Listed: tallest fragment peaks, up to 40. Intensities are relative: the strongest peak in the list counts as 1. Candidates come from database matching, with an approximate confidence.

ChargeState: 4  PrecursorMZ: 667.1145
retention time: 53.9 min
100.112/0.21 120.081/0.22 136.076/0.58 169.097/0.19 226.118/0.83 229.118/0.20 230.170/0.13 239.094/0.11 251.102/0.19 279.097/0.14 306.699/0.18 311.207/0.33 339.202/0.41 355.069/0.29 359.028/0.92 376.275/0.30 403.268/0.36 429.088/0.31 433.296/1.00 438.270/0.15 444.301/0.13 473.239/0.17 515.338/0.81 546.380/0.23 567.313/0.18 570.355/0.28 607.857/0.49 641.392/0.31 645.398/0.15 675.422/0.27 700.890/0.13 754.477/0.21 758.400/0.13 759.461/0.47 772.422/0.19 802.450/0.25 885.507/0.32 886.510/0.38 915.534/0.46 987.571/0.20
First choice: [TMT6plex]-TLAPFLDYDADPYTVIAHGK[TMT6plex]
Confidence in the match: 99%
Competing matches: n/a
Modifications: a TMT 6/10/11-plex tag on the N-terminus and a TMT 6/10/11-plex tag on K20
Bond coverage: 12 of 19
Order not shown by the fragments: T1-L2, P4-F5, L6-D7, A10-D11, P12-V15
Fragment matches: 120.08 Imm-F, 136.08 Imm-Y, 169.10 AP internal, 229.12 LD internal, 230.17 tag ion, 251.10 DY-CO internal, 279.10 DY internal, 376.28 y1, 433.30 y2, 444.30 b2, 473.24 PFLD internal, 515.34 b3, 570.36 y3, 607.86 y9 2+, 641.39 y4, 700.89 y11 2+, 754.48 y5, 758.40 y12 2+, 759.46 b5, 987.57 b7

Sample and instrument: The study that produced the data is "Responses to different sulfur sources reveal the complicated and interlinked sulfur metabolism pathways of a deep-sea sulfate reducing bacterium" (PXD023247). Organism(s): Oceanidesulfovibrio marinus. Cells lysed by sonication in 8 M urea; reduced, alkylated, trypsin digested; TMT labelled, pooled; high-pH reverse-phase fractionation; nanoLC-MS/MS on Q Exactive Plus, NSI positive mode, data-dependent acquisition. Experimental condition: run type: fraction series; strain: CS1; material: cells. Proteins were proteolysed with trypsin. Peptides were fragmented with HCD and the spectra were recorded on Q Exactive Plus.